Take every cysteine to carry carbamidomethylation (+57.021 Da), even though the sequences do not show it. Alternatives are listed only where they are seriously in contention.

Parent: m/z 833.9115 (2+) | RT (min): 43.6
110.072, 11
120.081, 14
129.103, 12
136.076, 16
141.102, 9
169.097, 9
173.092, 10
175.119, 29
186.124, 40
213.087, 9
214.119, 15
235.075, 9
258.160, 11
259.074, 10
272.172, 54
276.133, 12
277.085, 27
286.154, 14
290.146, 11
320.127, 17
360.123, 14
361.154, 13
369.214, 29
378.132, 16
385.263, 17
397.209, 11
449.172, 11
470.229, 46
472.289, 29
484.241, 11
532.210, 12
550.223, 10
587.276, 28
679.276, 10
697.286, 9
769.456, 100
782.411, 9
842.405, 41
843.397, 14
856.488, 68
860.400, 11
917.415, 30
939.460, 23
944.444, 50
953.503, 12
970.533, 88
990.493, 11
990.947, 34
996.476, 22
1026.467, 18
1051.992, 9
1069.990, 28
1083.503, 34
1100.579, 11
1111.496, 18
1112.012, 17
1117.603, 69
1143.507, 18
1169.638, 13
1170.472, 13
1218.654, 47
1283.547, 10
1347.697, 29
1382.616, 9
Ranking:
- TAM(ox)ETFNSPSLSLPR (prob. 99%)
Modifications: oxidation on M3; Elemental formula: C71H115N19O25S; Calculated monoisotopic mass: 1665.8032 Da; Explained intensity: 49%; Bond coverage: 11 of 14; Protein: Prickle planar cell polarity protein 3 (PRICKLE3, O43900); Residues: 583-597; Residues the ladder does not order: T1-A2, P9-L11
Peaks accounted for:
- immonium F, 120.081
- b2, 173.092
- y1, 175.119
- int M(ox)E-H2O, 259.074
- y2, 272.172
- int M(ox)E, 277.085
- b3, 320.127
- int M(ox)ET-H2O, 360.123
- int M(ox)ET, 378.132
- y3, 385.263
- b4, 449.172
- y4, 472.289
- b5-H2O, 532.210
- b5, 550.223
- b6-H2O, 679.276
- b6, 697.286
- y7, 769.456
- y8, 856.488
- y9-NH3, 953.503
- y9, 970.533
- y10-NH3, 1100.579
- y10, 1117.603
- y11, 1218.654
- y12, 1347.697

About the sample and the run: Source species: Homo sapiens. Ion dissociation was performed by HCD.